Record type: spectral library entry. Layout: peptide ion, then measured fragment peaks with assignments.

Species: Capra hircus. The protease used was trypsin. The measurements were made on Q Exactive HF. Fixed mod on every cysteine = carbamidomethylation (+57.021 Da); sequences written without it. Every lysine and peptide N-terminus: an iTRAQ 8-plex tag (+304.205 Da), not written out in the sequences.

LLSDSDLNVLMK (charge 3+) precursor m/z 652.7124
'235.1192': 100
'935.4897': 61 "b6"
'451.3147': 45 "y1"
'110.0714': 44
'418.2909': 36 "b1"
'166.0613': 31
'201.1820': 29
'582.3544': 29 "y2"
'203.1836': 27
'531.3763': 25 "b2"
'221.1939': 21
'305.2100': 20 "tag ion"
'147.1086': 19
'219.1918': 19
'205.1908': 17
'223.1561': 17
'227.4151': 15
'251.1504': 14
'1162.6115': 14 "b8"
'958.5078': 14
'145.1003': 14
'207.1250': 13
'1048.5686': 13 "b7"
'552.3567': 12
'695.4385': 12 "y3"
'733.4365': 12 "b4"
'223.2019': 11
'139.0870': 10
'141.0918': 10
'171.2782': 10
'348.2063': 10
'604.8318': 10
'171.3430': 9
'141.1035': 9
'203.0656': 9
'227.4394': 9
'396.2042': 8
'159.1056': 8
'1071.6027': 8
'165.1161': 7
'225.2943': 6
Est. probability: 0.99

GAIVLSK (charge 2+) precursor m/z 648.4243
'433.2669': 100 "b2"
'201.1831': 73
'203.1839': 57
'546.3539': 49 "b3"
'645.4220': 40 "b4"
'270.1080': 40
'147.1094': 39
'538.3486': 37 "y2"
'219.1930': 36
'141.0919': 30
'651.4271': 29 "y3"
'451.3137': 29 "y1"
'205.1897': 28
'159.0767': 26
'221.1948': 25
'991.6291': 25
'305.2110': 21 "tag ion"
'863.5847': 18 "y5"
'159.1039': 18
'139.0866': 18
'405.2711': 17 "a2"
'149.1167': 17
'175.1190': 16
'223.2014': 15
'145.1005': 13
'750.4974': 13 "y4"
'157.0970': 13
'242.1136': 13
'163.1119': 12
'518.3589': 12 "a3"
'974.6075': 11
'758.5059': 11 "b5"
'171.1511': 10
'418.2944': 9
'143.1090': 9
'434.2571': 9
'227.4223': 8
'110.0713': 8
'171.1771': 8
'226.1198': 8
'122.0633': 8
'873.5854': 7
'973.6393': 7
'760.4728': 6
'202.1828': 6
'304.2271': 6
'171.1303': 6
'695.9986': 6
'185.1666': 6
'101.0712': 6
Est. probability: 0.95